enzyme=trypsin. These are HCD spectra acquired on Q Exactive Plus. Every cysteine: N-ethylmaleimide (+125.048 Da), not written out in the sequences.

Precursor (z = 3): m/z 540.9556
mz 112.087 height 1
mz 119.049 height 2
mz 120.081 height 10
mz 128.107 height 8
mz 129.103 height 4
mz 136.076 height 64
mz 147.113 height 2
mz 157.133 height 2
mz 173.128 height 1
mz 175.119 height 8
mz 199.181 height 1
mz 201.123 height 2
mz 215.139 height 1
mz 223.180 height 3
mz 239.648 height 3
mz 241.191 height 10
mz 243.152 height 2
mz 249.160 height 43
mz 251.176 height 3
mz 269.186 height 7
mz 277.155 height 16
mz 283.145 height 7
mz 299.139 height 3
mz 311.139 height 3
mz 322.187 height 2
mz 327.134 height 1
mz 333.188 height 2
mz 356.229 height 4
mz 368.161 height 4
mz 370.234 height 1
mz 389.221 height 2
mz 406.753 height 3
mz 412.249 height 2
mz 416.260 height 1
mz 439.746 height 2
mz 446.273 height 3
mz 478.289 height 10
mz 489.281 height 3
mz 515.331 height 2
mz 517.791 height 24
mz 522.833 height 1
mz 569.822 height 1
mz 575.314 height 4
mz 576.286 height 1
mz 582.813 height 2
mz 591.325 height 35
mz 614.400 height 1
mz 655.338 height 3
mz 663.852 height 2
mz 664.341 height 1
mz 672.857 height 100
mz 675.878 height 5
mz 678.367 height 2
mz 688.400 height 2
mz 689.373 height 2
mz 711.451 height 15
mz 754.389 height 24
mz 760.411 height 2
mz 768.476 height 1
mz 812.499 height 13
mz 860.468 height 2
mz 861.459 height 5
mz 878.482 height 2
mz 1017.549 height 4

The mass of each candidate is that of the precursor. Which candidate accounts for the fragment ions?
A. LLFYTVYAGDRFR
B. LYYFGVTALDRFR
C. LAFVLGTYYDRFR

LYYFGVTALDRFR (B). Matched b and y ions per candidate: 5 for A, 13 for B and 5 for C.

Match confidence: near certain, 99%
Matched peaks: Imm-R-NH3 (112.087), Imm-F (120.081), Imm-Y (136.076), internal VT-CO (173.128), y1 (175.119), internal VT (201.123), y3++ (239.648), a2 (249.160), b2 (277.155), internal YF-CO (283.145), internal YY-CO (299.139), internal YF (311.139), y2 (322.187), internal YY (327.134), internal YFG (368.161), y6++ (389.221), y7++ (439.746), y3 (478.289), y8++ (489.281), y9++ (517.791), y4-NH3 (576.286), y10-NH3++ (582.813), y10++ (591.325), y11-H2O++ (663.852), y11-NH3++ (664.341), y11++ (672.857), y5-NH3 (689.373), y12++ (754.389), y6-NH3 (760.411), y7-H2O (860.468), y7-NH3 (861.459), y7 (878.482), y9-NH3 (1017.549)